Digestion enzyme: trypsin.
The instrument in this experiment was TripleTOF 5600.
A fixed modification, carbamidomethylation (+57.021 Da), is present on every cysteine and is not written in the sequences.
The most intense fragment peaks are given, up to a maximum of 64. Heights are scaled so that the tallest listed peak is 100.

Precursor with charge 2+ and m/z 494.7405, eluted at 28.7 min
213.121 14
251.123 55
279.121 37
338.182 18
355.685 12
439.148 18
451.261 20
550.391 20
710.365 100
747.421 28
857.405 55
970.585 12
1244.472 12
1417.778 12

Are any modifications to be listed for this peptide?
No modifications to list.

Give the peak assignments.
338.182,y2+ +YR
451.261,y3+ +I
710.365,y5+ +CV
355.685,y5++
279.121,b2+ +MF
439.148,b3+ +C
251.123,a2+

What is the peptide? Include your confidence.
MFCVIYR
Probability: 90%
Other contenders: nothing close